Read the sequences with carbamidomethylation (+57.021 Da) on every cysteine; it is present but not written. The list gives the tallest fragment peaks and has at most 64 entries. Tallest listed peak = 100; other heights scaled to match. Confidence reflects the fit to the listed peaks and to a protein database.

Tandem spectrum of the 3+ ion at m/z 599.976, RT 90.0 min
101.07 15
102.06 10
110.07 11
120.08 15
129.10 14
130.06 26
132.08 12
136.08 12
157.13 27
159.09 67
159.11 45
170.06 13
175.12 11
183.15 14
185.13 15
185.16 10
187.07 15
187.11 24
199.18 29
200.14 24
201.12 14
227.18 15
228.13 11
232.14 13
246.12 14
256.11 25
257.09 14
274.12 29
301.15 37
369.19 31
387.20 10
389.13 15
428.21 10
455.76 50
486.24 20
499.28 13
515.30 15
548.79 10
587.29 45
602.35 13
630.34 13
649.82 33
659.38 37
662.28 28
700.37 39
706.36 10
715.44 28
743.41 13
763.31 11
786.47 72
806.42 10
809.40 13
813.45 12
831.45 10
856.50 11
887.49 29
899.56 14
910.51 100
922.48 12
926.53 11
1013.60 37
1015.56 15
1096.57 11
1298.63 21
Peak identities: 175.12 [y1]; 486.24 [y4]; 587.29 [y5]; 700.37 [y6]; 813.45 [y7]; 910.51 [y8]; 455.76 [y8 2+]; 1096.57 [y10]; 548.79 [y10 2+]; 1298.63 [y12]; 649.82 [y12 2+]; 706.36 [y13 2+]; 806.42 [y15 2+]; 274.12 [b2]; 387.20 [b3]; 256.11 [b2-H2O]; 369.19 [b3-H2O]; 246.12 [a2]; 389.13 [internal SDGE]; 102.06 [imm(E)]; 110.07 [imm(H)]; 159.09 [imm(W)]
Ranked matches:
  WSLISDGEPIITHSSR [99%]
PTMs: none
Monoisotopic mass: 1796.9057 Da
Share of listed intensity explained: 42%
Bond coverage: 11 of 15
Precursor neutral mass: 1796.906 Da
Stretches of unproven order: S5-D6, G7-E8, H13-S15
Likely interfering peptide: ALQDISQLVGR/2 at m/z 600.34, with 185.13 [b2]; 232.14 [y2]; 428.21 [b4]; 659.38 [y6]; 887.49 [y8]; 1015.56 [y9]

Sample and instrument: Enzyme: trypsin. The spectra come from Orbitrap Exploris 480, and fragmentation was by HCD.